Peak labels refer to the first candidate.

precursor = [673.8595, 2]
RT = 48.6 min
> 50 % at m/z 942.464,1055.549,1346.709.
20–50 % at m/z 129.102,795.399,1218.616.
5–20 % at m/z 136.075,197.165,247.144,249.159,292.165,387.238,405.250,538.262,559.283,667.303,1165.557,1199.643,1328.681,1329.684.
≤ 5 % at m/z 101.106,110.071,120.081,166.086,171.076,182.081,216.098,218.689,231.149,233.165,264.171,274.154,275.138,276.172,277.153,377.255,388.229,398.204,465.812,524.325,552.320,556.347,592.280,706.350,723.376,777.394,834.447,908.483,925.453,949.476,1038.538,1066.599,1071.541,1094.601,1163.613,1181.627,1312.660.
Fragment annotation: {"y(1) +F": 166.086, "y(4) +RES": 538.262, "y(5) +E": 667.303, "y(6) +K": 795.399, "y(6) 2+": 398.204, "y(7) +F": 942.464, "y(8) +I": 1055.549, "y(9) +Y": 1218.616, "b(2) +KY": 292.165, "b(3) +I": 405.250, "b(4) +F": 552.320, "b(8)": 1094.601, "b(9) +S": 1181.627, "y(6)-H2O": 777.394, "b(2)-H2O": 274.154, "b(2)-NH3": 275.138, "b(3)-H2O": 387.238, "b(9)-H2O": 1163.613, "a(1)": 101.106, "a(2)": 264.171, "a(3)": 377.255, "a(4)": 524.325, "a(8)": 1066.599, "precursor": 1346.709, "int YI-CO": 249.159, "int FK": 276.172, "int YI": 277.153, "immonium F": 120.081, "immonium Y": 136.075}
Match: KYIFKERESF (0.99)
Chemical formula: C64H95N15O17
Calculated monoisotopic mass: 1345.7030 Da
Matched intensity: 76%
Bonds covered: 8 of 9
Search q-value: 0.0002
Species: Homo sapiens

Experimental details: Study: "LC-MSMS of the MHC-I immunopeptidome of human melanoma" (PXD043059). The sample was sourced from Homo sapiens. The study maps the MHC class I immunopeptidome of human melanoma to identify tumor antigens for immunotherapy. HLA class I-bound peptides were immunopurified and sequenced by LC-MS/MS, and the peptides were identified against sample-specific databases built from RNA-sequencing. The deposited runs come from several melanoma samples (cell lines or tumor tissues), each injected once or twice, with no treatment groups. Conditions of this sample: extract: MHC class I immunoprecipitated peptides. The samples were not digested with a protease. The mass spectrometer used for acquisition was orbitrap.